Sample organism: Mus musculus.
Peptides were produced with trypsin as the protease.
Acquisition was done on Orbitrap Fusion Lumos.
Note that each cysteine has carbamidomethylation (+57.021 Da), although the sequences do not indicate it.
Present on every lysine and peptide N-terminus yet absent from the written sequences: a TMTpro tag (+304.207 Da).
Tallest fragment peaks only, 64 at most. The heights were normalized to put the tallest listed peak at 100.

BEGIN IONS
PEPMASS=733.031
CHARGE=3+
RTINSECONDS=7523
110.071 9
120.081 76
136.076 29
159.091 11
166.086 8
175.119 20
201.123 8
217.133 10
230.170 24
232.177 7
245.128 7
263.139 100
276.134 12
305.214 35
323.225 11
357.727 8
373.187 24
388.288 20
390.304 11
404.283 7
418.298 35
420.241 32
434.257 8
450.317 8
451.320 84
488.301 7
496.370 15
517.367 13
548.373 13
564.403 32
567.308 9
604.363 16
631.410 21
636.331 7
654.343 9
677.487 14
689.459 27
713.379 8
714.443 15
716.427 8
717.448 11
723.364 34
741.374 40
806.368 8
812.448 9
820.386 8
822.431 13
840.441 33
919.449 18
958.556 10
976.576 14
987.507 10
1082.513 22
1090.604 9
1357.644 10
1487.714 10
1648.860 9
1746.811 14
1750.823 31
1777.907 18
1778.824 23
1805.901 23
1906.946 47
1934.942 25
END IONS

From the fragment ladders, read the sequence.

Taking the precursor at m/z 733.031 with its charge of 3+, we get a neutral mass of 2196.071 Da.

For the y series, read from the C-terminus and start from water plus a proton (19.018):
y1 166.086: +147.068 = F
y2 263.139: +97.053 = P
y? 806.368: +543.229 = a stretch that the mass alone does not identify
y? 919.449: +113.081 = L/I
y? 1082.513: +163.064 = Y
y? 1357.644: +275.131 = a gap that fits F + Q (order open)
What is left from the last y ion to MH+: 839.43 = a stretch that the mass alone does not identify

b series, N-terminal residue first, counted from a proton (1.007):
b1 420.241: +419.234 = D with the terminal +304.21
b2 567.308: +147.067 = F
b3 654.343: +87.035 = S
b4 741.374: +87.031 = S
b5 840.441: +99.067 = V
b6 987.507: +147.066 = F
b? 1805.901: +818.394 = a stretch that the mass alone does not identify
b? 1934.942: +129.041 = E
Gap between the last b ion and the whole peptide (MH+, less water): 244.13 = a gap that fits F + P, or L/I + M (order open)

The complement of y 1082.513 lies 128.07 from b 987.507: Q
The complement of y 806.368 lies 414.18 from b 1805.901: a stretch that the mass alone does not identify

These singly charged ions give only part of the sequence: DFSSVFQYL[gap 414.18]EPF. I and L are not distinguished.

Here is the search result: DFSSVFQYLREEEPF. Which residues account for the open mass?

- REE: calculated 414.186, observed 414.18
Whole peptide: calculated 2196.070 Da, measured 2196.071.

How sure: secure, 99%
Peak assignments: y2 = 263.14, F immonium = 120.08, a13 = 1906.95, b4 = 741.37, intact tag = 305.21, b4-H2O = 723.36, b5 = 840.44, b1 = 420.24, Y immonium = 136.08, b13 = 1934.94, b12 = 1805.90, y8 = 1082.51, a12 = 1777.91, y7 = 919.45, b5-H2O = 822.43, b6 = 987.51, y10 = 1357.64, b2 = 567.31, a5 = 812.45, b3 = 654.34, a4 = 713.38, y1 = 166.09, y6 = 806.37, y2-H2O = 245.13, b3-H2O = 636.33